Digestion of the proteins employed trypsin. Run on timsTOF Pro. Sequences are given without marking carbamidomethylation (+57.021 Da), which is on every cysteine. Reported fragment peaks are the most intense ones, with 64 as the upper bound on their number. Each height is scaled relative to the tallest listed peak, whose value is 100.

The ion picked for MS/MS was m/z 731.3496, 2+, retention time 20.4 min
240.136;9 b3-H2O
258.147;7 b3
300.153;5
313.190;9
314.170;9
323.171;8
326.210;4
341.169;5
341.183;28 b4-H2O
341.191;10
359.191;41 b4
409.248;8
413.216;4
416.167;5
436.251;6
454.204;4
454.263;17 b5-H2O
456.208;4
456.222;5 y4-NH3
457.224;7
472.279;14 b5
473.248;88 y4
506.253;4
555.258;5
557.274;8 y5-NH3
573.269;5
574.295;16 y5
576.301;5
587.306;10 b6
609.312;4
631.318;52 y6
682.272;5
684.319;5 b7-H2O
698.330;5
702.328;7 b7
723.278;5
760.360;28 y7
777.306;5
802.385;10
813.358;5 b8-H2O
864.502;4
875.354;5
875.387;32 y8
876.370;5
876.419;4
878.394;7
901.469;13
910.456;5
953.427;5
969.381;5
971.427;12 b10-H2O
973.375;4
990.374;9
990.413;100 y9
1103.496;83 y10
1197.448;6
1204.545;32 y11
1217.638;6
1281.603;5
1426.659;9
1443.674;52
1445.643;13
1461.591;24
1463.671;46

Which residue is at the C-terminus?
It is arginine (R).

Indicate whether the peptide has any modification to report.
No, none.

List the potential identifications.
1. GSLTIDDEGTPSNR: confident, 99%

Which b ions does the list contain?
b3, b4, b5, b6 and b7.